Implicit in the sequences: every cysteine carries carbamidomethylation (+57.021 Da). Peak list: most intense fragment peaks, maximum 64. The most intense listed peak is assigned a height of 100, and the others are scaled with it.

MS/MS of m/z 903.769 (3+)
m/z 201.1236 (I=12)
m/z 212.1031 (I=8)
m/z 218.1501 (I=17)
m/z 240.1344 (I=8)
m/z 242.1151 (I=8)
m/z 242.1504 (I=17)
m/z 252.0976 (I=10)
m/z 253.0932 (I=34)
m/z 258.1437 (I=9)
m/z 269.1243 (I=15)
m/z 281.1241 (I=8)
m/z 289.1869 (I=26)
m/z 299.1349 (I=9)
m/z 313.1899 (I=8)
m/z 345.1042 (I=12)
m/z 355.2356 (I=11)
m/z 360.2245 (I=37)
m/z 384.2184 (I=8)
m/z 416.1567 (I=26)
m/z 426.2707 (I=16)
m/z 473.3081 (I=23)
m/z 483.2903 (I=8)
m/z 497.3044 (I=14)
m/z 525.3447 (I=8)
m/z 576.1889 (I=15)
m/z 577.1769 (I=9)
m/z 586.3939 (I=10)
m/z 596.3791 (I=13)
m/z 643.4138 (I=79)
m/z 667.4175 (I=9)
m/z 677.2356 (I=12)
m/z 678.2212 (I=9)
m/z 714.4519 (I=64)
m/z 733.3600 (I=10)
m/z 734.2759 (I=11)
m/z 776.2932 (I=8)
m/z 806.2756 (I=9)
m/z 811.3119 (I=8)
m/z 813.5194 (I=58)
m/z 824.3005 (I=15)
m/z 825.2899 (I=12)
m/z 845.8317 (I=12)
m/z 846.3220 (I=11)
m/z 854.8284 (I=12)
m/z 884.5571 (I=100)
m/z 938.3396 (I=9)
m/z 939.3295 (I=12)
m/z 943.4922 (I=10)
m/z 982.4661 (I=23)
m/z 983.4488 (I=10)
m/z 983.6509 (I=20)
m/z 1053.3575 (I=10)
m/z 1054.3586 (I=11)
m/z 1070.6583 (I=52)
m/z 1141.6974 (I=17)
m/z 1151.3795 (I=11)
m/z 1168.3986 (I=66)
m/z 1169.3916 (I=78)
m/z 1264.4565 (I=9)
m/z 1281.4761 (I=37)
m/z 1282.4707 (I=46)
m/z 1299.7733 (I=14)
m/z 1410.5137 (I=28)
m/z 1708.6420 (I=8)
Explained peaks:
- 218.15: y2 +AK
- 289.19: y3 +A
- 360.22: y4 +A
- 473.31: y5 +L
- 586.39: y6 +L
- 643.41: y7 +G
- 714.45: y8 +A
- 813.52: y9 +V
- 884.56: y10 +A
- 1070.66: y12 +SV
- 1141.70: y13 +A
- 1299.77: y15 +GT
- 943.49: y20^2+
- 253.09: b2 +DH
- 416.16: b3 +Y
- 576.19: b4 +C
- 677.24: b5 +T
- 824.30: b6 +F
- 939.33: b7 +N(+0.98)
- 1054.36: b8 +D
- 1169.39: b9 +D
- 1282.47: b10 +I
- 734.28: b12^2+ +QG
- 201.12: y2-17
- 1151.38: b9-18
- 1264.46: b10-18
- 776.29: b13-17^2+
- 811.31: b14-18^2+
- 1708.64: b15-18
- 854.83: b15-18^2+
- 240.13: int ASV-18
- 242.15: int IQ
- 258.14: int ASV
- 355.24: int AGLL
Putative peptide: DHYCTFN(+0.98)DDIQGTASVAVAGLLAAAK [0.95]
Chemical formula: C117H181N31O41S
Theoretical neutral mass: 2708.2752 Da
Matched intensity: 67%
Cleavages seen: 22 of 25

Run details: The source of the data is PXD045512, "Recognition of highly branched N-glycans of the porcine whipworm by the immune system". Organism: Trichuris suis. Peptides were generated by digestion with trypsin. For these measurements the instrument was Q Exactive.